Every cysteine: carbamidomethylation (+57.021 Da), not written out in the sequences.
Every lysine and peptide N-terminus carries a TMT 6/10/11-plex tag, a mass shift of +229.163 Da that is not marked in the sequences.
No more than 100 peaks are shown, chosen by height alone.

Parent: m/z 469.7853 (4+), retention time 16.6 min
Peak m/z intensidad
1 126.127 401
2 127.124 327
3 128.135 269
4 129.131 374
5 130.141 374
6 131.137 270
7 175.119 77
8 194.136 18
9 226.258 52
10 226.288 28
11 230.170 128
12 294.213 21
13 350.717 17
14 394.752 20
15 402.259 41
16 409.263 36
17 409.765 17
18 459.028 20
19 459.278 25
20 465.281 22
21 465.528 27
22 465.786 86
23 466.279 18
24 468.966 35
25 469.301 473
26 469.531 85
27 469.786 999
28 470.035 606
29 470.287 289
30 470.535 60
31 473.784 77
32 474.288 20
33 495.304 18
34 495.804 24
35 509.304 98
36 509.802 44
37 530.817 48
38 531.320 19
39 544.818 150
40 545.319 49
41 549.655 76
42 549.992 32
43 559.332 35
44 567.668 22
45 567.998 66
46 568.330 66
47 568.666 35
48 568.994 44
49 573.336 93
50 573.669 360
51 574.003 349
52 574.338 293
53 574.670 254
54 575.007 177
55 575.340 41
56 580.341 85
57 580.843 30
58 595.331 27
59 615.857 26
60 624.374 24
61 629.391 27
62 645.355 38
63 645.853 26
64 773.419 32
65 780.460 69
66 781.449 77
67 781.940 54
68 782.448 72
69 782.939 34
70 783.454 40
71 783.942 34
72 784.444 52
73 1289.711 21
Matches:
- KTEEAAAANKR: very strong, 99%
Modifications: only the fixed ones
Chemical formula: C72[13C]12H145N20[15N]3O24
Precursor mass error: -1.4 ppm
Bond coverage: 8 of 10
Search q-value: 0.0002
Neutral mass: 1875.112 Da
Stretches of unproven order: T2-E3, N9-K10
Peak labels:
tag reporter	126.127
tag reporter	127.124
tag reporter	128.135
tag reporter	129.131
tag reporter	130.141
tag reporter	131.137
y1	175.119
intact tag	230.170
b1(2+)	294.213
y4-17(2+)	350.717
y5(2+)	394.752
b3(2+)	409.263
b3(2+) iso1	409.765
precursor-18(4+)	465.281
precursor-17(4+)	465.528
y7(2+)	465.786
precursor(4+)	469.786
precursor(4+) iso1	470.035
precursor(4+) iso2	470.287
precursor(4+) iso3	470.535
b4(2+)	473.784
b4(2+) iso1	474.288
b5(2+)	509.304
b5(2+) iso1	509.802
b6(2+)	544.818
b6(2+) iso1	545.319
b10(3+)	567.998
b10(3+) iso1	568.330
b10(3+) iso2	568.666
b7(2+)	580.341
b7(2+) iso1	580.843
b8(2+)	615.857
y3-17	629.391
y10(2+)	645.355
y10(2+) iso1	645.853
y10	1289.711

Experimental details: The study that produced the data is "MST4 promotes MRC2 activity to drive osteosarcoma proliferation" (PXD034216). Sample origin: Homo sapiens. Conditions of this sample: strain: SaOS-2; material: osteosarcoma cells; tmt mix: MST4 overexpression and empty vector control, three replicates each. Protease used: trypsin. MS/MS on Orbitrap Fusion, fragmentation by HCD.